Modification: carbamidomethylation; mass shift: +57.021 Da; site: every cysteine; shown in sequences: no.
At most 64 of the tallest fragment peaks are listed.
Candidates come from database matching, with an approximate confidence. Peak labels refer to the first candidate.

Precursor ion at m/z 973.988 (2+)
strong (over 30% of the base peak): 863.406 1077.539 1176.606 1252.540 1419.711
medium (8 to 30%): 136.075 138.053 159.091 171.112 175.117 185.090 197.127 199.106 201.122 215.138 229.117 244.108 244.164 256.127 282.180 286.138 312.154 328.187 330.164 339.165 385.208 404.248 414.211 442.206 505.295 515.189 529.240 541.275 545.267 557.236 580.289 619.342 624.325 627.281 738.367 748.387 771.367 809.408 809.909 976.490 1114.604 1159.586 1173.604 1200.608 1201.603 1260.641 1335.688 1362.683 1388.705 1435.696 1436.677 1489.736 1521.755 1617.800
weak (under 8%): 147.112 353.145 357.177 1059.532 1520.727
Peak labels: 147.112 [y1 +K], 404.248 [y4 +GSI], 505.295 [y5 +T], 619.342 [y6 +N], 748.387 [y7 +E], 863.406 [y8 +D], 976.490 [y9 +I], 1077.539 [y10 +T], 1176.606 [y11 +V], 1362.683 [y12 +W], 1419.711 [y13 +G], 1617.800 [y15 +PT], 809.408 [y15(2+)], 215.138 [b2 +LT], 330.164 [b3 +D], 771.367 [b7], 1059.532 [y10-H2O], 1159.586 [y11-NH3], 580.289 [y11-NH3(2+)], 197.127 [b2-H2O], 312.154 [b3-H2O], 171.112 [PT-CO internal], 199.106 [PT internal], 201.122 [VT internal], 229.117 [ID internal], 244.108 [GW internal], 256.127 [PTG internal], 442.206 [PTGW internal], 541.275 [PTGWV internal], 159.091 [W immonium], 809.909 [y15(2+) 13C]
Matches: {"LTDPTGWVTIDENTGSIK": 0.99}
Modified residues: none
Formula: C85H135N21O31
Theoretical neutral mass: 1945.9633 Da
Share of listed intensity explained: 59%
Bond coverage: 13 of 17
Protein match: Desmocollin-2 (DSC2, Q02487)
Position in protein: 511-528
Species: Homo sapiens
Observed mass: 1945.961 Da
Residues whose order the peaks leave open: L1-T2, P4-T5, G15-I17

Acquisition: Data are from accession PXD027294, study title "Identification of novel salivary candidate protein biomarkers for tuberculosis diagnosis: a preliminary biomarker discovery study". Derived from Homo sapiens. Conditions of this sample: material: saliva. Proteolysis: trypsin. The peptide ions were fragmented by HCD; the mass spectrometer was Q Exactive.